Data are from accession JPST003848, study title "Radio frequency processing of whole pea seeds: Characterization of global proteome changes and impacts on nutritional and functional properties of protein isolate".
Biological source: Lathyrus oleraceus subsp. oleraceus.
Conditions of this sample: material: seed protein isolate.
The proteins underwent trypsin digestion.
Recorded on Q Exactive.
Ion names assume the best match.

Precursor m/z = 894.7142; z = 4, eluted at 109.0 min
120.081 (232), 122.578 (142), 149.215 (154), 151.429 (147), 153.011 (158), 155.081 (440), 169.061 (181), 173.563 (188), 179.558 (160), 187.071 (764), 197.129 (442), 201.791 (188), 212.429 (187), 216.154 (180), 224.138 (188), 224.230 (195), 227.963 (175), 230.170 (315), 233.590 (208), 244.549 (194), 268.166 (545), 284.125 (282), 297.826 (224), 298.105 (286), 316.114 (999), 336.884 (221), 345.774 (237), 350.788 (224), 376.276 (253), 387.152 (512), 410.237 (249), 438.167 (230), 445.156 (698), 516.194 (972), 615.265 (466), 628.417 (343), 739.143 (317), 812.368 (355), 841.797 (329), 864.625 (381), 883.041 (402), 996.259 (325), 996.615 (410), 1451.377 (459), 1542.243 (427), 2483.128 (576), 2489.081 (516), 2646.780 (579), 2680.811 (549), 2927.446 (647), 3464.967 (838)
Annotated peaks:
- 628.417: y5
- 187.071: b2
- 316.114: b3
- 445.156: b4
- 516.194: b5
- 615.265: b6
- 996.615: y9-CH4SO
- 169.061: b2-H2O
- 298.105: b3-H2O
- 268.166: internal-PVA
- 284.125: internal-PGE
- 387.152: internal-GEEA
- 410.237: internal-PVAAA
Proposed sequence: (ac)-SGEEAVVVAEPVAAAAPGIPGEPM(ox)DIM(ox)TALQLVLR (tentative, 55%); none of these (tentative, 45%)
Observed mass: 3574.828 Da